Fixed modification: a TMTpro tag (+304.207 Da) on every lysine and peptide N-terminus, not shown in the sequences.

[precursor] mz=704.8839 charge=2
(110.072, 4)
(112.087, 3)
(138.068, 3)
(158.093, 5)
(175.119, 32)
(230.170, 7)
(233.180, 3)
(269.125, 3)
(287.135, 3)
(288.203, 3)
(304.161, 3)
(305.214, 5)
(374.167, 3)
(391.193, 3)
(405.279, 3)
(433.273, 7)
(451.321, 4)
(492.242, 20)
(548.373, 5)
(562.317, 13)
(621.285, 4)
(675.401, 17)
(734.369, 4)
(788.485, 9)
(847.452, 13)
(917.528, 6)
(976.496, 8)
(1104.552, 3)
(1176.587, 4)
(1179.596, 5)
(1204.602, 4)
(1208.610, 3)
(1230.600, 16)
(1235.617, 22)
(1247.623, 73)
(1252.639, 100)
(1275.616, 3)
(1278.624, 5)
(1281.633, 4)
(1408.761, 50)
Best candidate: QELIETSER
Match confidence: very high
Formula: C53[13C]7H102N14[15N]2O22
Precursor error: +0.2 ppm
Bond coverage: 8 of 8
Residues whose order the peaks leave open: none
Annotation:
ion	m/z
imm R-NH3	112.087
y1-NH3	158.093
y1	175.119
y2-NH3	287.135
y2	304.161
intact tag	305.214
y3-NH3	374.167
y3	391.193
a1	405.279
b1	433.273
y4	492.242
b2	562.317
y5	621.285
b3	675.401
y6	734.369
b4	788.485
y7	847.452
b5	917.528
y8	976.496
precursor	1408.761

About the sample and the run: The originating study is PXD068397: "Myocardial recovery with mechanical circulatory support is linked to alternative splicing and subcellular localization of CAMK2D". The sample was taken from Homo sapiens. Cleavage enzyme: trypsin. The mass spectrometer used for acquisition was Q Exactive HF-X. Multiply charged fragments may be listed at their singly charged m/z, since the data were charge-deconvoluted.